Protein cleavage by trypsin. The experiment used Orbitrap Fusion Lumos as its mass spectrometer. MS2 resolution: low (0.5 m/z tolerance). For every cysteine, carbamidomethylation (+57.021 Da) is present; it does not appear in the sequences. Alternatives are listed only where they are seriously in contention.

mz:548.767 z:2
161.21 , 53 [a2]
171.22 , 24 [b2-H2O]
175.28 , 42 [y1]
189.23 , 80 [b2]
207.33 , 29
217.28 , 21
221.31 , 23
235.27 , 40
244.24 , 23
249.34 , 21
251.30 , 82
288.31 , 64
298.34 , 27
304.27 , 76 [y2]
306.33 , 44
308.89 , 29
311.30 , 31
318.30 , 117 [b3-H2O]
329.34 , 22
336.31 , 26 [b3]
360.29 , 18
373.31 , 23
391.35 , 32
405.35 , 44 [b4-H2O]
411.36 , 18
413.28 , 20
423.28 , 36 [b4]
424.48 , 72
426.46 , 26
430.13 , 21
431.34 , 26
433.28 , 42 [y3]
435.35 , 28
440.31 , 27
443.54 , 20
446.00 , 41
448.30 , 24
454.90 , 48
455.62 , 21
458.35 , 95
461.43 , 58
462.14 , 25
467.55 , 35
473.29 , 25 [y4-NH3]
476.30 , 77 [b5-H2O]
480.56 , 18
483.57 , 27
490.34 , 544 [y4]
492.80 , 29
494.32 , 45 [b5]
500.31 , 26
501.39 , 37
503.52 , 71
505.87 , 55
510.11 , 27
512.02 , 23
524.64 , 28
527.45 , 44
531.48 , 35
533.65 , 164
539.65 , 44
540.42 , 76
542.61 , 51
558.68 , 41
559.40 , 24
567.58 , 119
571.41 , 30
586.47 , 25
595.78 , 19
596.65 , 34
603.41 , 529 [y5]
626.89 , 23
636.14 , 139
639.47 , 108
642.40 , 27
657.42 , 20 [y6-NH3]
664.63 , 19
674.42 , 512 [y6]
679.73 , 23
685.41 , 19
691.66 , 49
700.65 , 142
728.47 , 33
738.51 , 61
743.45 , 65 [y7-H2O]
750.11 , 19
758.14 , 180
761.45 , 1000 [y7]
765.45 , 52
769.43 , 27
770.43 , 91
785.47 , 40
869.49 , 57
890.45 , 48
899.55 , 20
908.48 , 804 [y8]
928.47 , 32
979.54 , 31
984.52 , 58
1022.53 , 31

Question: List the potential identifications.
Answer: STFSAIGEER, high

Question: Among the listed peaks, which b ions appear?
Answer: b2, b3, b4 and b5.

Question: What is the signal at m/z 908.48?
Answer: mz=908.48; ion=y8; description=the last 8 residues (FSAIGEER), charge 1+

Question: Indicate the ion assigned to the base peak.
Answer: That peak, m/z 761.45, is y7: the last 7 residues (SAIGEER), charge 1+.